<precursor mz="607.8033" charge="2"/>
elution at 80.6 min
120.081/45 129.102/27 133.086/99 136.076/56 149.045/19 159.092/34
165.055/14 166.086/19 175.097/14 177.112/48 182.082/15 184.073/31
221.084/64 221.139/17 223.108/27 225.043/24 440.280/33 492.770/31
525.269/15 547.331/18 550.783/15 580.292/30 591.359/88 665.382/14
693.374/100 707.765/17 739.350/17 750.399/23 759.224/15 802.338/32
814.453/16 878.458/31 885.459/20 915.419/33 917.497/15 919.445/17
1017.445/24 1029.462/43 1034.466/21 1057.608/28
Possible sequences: {"RYM[+15.9949]ILGQNGF": "99%"}
Modifications: oxidation on M3; Monoisotopic mass: 1213.5914 Da; Precursor error: +0.6 ppm; Intensity explained: 30%; Backbone bonds with an ion: 6 of 9; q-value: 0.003; Species: Homo sapiens; Measured neutral mass: 1213.592 Da
Marked peaks: 120.081 -> imm F, 136.076 -> imm Y, 166.086 -> y1, 223.108 -> y2, 525.269 -> b9++, 580.292 -> b4, 665.382 -> a5, 693.374 -> b5, 750.399 -> b6, 814.453 -> b7-CH4SO, 878.458 -> b7

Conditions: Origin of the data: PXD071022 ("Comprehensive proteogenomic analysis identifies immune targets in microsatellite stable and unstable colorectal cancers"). Organism: Homo sapiens. The sample: material: primary tumor tissue (colon); clinical group: mucinous adenocarcinoma; extract: HLA class I peptides (W6/32 immunoprecipitation). The peptides were not produced by a protease digestion step. Instrument used: Orbitrap Ascend.